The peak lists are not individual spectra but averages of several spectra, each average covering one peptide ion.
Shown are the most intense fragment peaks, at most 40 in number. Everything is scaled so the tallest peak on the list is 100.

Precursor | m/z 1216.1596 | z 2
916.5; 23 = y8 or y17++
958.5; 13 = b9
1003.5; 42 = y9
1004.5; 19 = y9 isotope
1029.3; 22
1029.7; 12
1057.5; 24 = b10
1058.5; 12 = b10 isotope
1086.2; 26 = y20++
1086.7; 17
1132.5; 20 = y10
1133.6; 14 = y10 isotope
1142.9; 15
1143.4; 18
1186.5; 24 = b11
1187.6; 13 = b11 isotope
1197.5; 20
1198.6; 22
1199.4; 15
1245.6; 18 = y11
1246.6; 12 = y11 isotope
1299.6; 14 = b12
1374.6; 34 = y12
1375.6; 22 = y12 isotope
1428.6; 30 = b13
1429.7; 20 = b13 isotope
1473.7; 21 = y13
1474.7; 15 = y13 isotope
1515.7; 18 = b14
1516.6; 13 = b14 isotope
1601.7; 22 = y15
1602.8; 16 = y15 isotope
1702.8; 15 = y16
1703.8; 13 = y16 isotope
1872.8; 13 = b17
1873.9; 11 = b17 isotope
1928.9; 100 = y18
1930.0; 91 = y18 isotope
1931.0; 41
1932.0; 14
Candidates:
- FINKPETGAVELESPFILLADK (secure, 99%)
Backbone bonds with an ion: 11 of 21
Protein match: Chaperonin GroEL (groEL, P0A6F5)
Position in protein: 204-225

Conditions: The sample was prepared from Escherichia coli. These are CID spectra. Expect fragment mass errors of up to 0.5 m/z.